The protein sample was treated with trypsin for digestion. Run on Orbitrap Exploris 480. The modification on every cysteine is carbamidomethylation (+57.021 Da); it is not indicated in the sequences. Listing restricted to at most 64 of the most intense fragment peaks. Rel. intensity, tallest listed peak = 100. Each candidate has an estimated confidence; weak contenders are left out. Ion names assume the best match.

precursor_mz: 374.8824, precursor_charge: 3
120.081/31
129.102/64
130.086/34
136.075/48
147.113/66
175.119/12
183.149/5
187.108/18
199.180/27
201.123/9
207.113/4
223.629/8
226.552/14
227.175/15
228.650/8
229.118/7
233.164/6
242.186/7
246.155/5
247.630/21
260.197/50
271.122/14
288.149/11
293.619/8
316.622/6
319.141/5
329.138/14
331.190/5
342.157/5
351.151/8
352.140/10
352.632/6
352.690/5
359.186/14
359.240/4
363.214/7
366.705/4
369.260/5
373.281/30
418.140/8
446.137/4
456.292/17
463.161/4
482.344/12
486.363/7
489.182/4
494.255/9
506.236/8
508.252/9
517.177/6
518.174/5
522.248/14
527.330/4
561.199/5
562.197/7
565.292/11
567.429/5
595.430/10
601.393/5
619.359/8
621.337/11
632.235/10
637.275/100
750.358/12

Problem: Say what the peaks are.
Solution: 129.102 y(1)-H2O; 130.086 y(1)-NH3; 136.075 imm(Y); 147.113 y(1); 199.180 int. II-CO; 201.123 int. DI-CO; 227.175 int. II; 229.118 int. DI; 242.186 y(2)-H2O; 260.197 y(2); 271.122 b(2)-NH3; 288.149 b(2); 319.141 b(5) 2+; 331.190 a(3); 342.157 b(3)-NH3; 359.186 b(3); 373.281 y(3); 486.363 y(4); 494.255 a(4); 506.236 int. RAYD; 522.248 b(4); 601.393 y(5); 637.275 b(5); 750.358 b(6)

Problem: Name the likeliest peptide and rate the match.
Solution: MRAYDIILK, 99%

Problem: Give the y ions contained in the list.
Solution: y1, y2, y3, y4 and y5.

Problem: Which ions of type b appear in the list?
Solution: b2, b3, b4, b5 and b6.

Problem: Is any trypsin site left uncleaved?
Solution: Cleavage was missed after R2, for a total of 1.

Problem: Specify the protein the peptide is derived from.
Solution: Pyrimidine-nucleoside phosphorylase (Ferpe_0082, H9U9Q1), residues 1 to 9.